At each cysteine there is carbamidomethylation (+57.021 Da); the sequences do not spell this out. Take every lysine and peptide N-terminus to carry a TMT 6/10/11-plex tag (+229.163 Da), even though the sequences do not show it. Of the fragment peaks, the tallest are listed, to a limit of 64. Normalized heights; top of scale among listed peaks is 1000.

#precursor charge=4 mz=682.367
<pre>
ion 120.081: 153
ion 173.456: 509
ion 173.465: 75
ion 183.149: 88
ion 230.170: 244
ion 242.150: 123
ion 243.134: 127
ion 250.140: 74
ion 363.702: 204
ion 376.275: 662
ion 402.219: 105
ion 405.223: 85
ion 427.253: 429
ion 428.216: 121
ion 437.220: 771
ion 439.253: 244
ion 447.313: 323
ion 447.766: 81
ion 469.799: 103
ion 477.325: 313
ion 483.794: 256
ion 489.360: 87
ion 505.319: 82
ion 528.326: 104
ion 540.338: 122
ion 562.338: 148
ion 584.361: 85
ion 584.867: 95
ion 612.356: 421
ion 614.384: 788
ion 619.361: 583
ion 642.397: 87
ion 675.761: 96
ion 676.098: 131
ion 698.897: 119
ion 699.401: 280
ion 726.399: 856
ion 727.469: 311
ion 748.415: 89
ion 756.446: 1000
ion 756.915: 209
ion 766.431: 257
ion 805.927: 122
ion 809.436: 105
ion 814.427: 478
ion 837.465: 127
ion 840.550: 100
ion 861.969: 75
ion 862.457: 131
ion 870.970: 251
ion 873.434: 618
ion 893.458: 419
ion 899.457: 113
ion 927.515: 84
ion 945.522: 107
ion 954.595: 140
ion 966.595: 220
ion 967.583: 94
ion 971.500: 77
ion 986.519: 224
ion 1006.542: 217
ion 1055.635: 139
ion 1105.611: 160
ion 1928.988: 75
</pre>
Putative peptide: DGPLNM(+15.99)ILDDGGDLTNLIHTK - confident, 99%
Formula: C112[13C]8H198N28[15N]2O39S | Monoisotopic mass: 2725.4362 Da | Matched intensity: 45% | Bonds covered: 16 of 20 | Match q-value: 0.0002 | Residues the ladder does not order: D1-G2, P3-L4, G11-D13
Fragment matches: {"230.170": "intact tag", "376.275": "y1+", "402.219": "b2+", "477.325": "y2+", "528.326": "y7++", "584.361": "a4+", "584.867": "y8++", "612.356": "b4+", "614.384": "y3+", "699.401": "y11++", "726.399": "b5+", "727.469": "y4+", "756.915": "y12++", "809.436": "b6-CH4SO+", "814.427": "y13++", "840.550": "y5+", "861.969": "y14-H2O++", "862.457": "y14-NH3++", "870.970": "y14++", "873.434": "b6+", "927.515": "y15++", "954.595": "y6+", "986.519": "b7+", "1055.635": "y7+"}

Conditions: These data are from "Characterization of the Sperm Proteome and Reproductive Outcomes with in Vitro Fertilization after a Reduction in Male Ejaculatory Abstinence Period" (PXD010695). The biological source of the sample is Homo sapiens. The protease used was trypsin. Mass spectrometer: Orbitrap Fusion. Fragmentation method: HCD.